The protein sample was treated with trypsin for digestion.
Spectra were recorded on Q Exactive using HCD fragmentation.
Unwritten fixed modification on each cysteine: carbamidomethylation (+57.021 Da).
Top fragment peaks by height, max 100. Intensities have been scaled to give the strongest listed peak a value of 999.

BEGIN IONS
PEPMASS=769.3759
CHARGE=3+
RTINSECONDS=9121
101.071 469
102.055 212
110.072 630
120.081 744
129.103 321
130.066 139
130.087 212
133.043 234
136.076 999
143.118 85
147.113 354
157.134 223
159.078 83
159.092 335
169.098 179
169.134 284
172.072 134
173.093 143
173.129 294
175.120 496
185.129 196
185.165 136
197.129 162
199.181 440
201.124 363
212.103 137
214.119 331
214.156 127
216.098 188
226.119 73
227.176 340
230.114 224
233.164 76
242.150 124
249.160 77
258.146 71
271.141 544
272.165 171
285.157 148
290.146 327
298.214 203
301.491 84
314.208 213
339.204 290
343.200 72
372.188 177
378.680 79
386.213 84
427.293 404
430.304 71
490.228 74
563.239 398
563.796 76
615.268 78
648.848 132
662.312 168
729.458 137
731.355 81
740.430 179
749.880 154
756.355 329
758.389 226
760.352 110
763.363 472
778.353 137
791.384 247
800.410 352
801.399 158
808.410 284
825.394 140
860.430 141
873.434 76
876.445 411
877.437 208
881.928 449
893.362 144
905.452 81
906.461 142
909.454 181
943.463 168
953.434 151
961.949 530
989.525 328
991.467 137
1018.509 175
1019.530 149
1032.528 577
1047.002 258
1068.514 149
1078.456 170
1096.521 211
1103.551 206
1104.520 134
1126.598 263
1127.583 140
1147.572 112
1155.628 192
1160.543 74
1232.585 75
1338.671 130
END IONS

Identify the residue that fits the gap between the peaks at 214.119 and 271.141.
The gap amounts to 57.022; the matching residue is glycine (G) at residue mass 57.021.

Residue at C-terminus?
Arginine, i.e. R.

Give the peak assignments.
175.120 -> y1 +R | 290.146 -> y2 +D | 563.239 -> y5 +GTD | 662.312 -> y6 +V | 763.363 -> y7 +T | 876.445 -> y8 +L | 989.525 -> y9 +L | 1126.598 -> y10 +H | 563.796 -> y10(2+) | 648.848 -> y12(2+) +GL | 749.880 -> y14(2+) +SD | 800.410 -> y15(2+) +T | 881.928 -> y16(2+) +Y | 961.949 -> y17(2+) +C | 1018.509 -> y18(2+) +L | 1047.002 -> y19(2+) +G | 214.119 -> b2 +VN | 271.141 -> b3 +G | 873.434 -> y16-17(2+) | 953.434 -> y17-17(2+) | 258.146 -> internal TVG | 285.157 -> internal NGL | 314.208 -> internal LTV | 427.293 -> internal LLTV | 110.072 -> imm. H | 133.043 -> imm. C(cam) | 136.076 -> imm. Y

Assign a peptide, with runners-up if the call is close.
#1 VNGLCYTSDGLHLLTVGTDDR [0.99]

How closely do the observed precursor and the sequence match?
Taking 769.3742 as the calculated m/z, the error equals +2.2 ppm.

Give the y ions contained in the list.
y1, y2, y5, y6, y7, y8, y9, y10, y12, y14, y15, y16, y17, y18 and y19.

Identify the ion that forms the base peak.
You are looking at imm. Y at m/z 136.076, which corresponds to the immonium ion of tyrosine.